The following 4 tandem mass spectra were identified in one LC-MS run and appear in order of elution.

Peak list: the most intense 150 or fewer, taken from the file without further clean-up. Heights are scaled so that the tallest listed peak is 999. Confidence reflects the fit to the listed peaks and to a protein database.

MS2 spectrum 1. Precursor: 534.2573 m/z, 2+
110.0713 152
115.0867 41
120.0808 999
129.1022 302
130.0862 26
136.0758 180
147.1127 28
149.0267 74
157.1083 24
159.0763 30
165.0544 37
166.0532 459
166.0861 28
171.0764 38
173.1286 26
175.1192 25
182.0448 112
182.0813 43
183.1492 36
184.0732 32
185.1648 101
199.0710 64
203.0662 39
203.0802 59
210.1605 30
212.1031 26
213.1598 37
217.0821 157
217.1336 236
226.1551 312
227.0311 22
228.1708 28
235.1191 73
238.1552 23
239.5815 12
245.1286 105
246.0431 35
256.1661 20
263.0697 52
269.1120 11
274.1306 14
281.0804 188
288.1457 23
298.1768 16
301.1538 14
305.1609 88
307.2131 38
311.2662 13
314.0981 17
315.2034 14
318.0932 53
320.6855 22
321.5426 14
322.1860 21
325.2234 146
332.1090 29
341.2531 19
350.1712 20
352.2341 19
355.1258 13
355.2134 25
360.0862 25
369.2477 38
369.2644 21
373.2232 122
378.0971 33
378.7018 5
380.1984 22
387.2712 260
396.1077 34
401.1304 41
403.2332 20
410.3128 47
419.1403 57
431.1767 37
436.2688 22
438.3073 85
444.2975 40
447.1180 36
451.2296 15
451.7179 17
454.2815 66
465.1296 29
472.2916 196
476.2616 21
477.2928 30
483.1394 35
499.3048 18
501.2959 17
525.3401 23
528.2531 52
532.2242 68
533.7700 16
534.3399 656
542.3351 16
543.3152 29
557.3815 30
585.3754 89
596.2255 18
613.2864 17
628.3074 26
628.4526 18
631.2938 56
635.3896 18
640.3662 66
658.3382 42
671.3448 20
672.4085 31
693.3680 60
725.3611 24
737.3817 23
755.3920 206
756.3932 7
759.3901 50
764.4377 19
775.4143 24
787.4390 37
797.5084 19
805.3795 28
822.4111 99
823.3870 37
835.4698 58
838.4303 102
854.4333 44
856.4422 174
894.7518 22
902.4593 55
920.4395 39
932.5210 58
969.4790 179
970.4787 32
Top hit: FPKVLSDDM(ox) (near certain)
Ions assigned: imm(F) 120.0808, y1 166.0532, a2 217.1336, b4 472.2916, y2 281.0804, y8-CH4SO 856.4422, y2-CH4SO 217.0821, int(PKV) 325.2234, b3 373.2232, b2 245.1286, b5 585.3754, int(PKVL) 438.3073, y5-CH4SO 532.2242, int(PKVLSD) 640.3662, b4-H2O 454.2815, y4-CH4SO 419.1403, y6-CH4SO 631.2938, b8 902.4593, int(SDD) 318.0932, y2-H2O 263.0697, y7-CH4SO 759.3901, a4 444.2975, y8 920.4395, y7 823.3870, int(LSDD) 431.1767, b7 787.4390, y4 483.1394, y3 396.1077, y3-H2O 378.0971, b6 672.4085, a5 557.3815, y3-CH4SO 332.1090, y4-H2O 465.1296, y7-H2O 805.3795, b3-H2O 355.2134, int(PKVLS) 525.3401, int(KVL) 341.2531, y5 596.2255, y8-H2O 2+ 451.7179

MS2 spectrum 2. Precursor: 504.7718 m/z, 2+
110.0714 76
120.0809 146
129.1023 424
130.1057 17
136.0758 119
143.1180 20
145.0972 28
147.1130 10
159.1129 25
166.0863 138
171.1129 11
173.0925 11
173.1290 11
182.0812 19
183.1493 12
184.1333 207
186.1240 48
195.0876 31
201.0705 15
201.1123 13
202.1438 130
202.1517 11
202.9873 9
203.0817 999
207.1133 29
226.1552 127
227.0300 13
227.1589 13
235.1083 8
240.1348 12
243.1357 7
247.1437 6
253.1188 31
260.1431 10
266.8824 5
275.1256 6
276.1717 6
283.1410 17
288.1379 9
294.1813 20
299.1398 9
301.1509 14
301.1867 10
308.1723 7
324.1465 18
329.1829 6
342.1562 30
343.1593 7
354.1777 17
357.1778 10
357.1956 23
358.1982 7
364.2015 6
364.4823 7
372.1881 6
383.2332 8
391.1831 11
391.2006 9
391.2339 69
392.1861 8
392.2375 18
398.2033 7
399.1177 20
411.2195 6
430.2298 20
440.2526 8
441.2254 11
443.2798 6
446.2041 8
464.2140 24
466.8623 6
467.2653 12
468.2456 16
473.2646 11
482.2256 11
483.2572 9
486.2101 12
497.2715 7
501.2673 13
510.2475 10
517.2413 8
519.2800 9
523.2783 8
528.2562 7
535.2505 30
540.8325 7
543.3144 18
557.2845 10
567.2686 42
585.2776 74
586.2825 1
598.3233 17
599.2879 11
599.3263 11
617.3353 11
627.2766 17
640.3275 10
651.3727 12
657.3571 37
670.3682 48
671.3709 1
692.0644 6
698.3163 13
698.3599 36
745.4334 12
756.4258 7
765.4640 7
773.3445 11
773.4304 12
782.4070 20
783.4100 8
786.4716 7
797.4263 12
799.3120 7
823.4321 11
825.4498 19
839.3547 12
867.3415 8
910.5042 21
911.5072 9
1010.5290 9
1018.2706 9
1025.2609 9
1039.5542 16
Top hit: TAKELNVSF (very likely)
Ions assigned: imm(F) 120.0809, y1 166.0863, b6 657.3571, y2 253.1188, a2 145.0972, b4 430.2298, b8-H2O 825.4498, b5 543.3144, b2 173.0925, b3 301.1867, b6-NH3 640.3275, y2-H2O 235.1083, b7 756.4258, b6 2+ 329.1829

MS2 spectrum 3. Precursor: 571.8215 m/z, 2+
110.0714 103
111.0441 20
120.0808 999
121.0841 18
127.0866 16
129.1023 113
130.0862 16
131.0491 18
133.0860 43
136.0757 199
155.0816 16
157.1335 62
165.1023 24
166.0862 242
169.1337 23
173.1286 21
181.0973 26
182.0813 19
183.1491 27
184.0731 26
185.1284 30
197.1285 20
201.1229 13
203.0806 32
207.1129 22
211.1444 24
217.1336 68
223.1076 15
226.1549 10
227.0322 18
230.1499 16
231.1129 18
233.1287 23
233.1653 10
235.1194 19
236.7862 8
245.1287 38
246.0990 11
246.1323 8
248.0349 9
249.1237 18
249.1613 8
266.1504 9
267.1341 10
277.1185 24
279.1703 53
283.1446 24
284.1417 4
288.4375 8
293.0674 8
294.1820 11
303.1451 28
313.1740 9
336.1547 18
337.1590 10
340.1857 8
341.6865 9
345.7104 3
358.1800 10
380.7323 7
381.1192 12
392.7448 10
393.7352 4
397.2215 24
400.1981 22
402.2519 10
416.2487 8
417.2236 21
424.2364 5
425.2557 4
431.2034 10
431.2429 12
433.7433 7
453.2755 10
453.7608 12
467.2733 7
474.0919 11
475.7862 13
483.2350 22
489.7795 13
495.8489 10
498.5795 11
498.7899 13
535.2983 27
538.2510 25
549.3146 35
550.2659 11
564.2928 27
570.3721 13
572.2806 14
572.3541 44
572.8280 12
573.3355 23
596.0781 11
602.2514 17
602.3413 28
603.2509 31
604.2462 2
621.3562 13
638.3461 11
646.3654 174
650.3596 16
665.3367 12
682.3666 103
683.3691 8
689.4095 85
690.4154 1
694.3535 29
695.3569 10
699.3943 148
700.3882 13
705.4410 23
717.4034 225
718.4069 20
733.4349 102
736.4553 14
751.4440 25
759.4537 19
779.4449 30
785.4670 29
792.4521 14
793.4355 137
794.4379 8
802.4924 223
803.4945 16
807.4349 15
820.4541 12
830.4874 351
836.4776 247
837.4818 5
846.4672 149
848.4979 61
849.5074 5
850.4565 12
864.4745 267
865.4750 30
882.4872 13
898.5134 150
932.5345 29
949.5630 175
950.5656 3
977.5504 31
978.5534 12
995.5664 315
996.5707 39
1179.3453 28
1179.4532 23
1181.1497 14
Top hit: FPYRTKALF (near certain)
Ions assigned: imm(F) 120.0808, y8 995.5664, b7 864.4745, a7 836.4776, y1 166.0862, int(PYRTKA) 717.4034, imm(Y) 136.0757, a8 949.5630, int(PYRTK) 646.3654, y7 898.5134, b7-H2O 846.4672, b6 793.4355, a2 217.1336, int(AL-CO) 157.1335, y2 279.1703, y8 13C 996.5707, b2 245.1287, int(YRTK) 549.3146, b8 977.5504, b7 13C 865.4750, int(AL) 185.1284, b4 564.2928, b6 2+ 397.2215, int(PYR) 417.2236, int(PYRTKA) 13C 718.4069, imm(F) 13C 121.0841, int(TK) 230.1499, b5 665.3367, b8 13C 978.5534, b6 13C 794.4379, b2 13C 246.1323, a7 13C 837.4818, a8 13C 950.5656

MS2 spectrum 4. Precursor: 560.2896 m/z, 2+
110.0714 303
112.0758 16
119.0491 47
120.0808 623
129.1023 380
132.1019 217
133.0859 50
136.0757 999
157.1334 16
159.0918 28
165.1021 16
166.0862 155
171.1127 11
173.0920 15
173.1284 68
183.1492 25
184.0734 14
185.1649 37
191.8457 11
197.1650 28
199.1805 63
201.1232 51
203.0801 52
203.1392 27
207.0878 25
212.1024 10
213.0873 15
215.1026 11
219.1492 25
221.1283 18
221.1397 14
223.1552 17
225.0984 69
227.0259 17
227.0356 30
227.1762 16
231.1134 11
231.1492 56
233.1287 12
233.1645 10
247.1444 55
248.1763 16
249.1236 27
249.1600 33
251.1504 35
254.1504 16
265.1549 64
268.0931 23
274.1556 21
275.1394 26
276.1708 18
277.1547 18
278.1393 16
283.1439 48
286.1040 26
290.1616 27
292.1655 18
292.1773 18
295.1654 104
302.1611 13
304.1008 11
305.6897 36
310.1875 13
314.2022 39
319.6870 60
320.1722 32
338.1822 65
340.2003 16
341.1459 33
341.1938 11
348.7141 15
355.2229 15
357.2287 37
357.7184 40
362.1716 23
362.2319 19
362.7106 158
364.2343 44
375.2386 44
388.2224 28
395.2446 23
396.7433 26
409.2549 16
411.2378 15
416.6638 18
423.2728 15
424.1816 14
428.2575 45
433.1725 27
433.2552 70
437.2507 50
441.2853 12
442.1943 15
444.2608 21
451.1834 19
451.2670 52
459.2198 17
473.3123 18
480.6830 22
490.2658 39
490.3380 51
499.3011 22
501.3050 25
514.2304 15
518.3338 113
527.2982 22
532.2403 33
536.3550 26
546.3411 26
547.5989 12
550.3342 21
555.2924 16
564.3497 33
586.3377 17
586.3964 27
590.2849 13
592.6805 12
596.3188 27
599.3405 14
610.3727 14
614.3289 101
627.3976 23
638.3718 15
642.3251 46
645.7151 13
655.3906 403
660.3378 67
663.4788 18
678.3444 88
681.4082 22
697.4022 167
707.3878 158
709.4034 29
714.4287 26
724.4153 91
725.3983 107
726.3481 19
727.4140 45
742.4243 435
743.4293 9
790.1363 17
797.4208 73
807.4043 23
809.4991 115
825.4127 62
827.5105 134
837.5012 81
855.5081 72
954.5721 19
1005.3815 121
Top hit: KFVDSTFYL (near certain)
Ions assigned: imm(Y) 136.0757, imm(F) 120.0808, y1 132.1019, y2 295.1654, b6 678.3444, a7 797.4208, b6-H2O 660.3378, b7 825.4127, b3 375.2386, b4 490.2658, b3-H2O 357.2287, int(FVD) 362.1716, b7-H2O 807.4043, int(DSTF) 451.1834, b2 276.1708, y2-H2O 277.1547, a2 248.1763

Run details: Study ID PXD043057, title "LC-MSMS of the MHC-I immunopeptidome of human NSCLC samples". Sample species: Homo sapiens. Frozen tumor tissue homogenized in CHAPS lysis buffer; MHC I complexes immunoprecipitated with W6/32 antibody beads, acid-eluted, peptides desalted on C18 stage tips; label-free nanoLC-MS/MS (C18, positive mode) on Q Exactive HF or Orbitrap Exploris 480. The sample: material: lung tumor tissue; clinical group: non-small cell lung carcinoma; extract: MHC class I immunoprecipitation (W6/32), eluted peptides. No digest: the peptides were measured without adding a protease.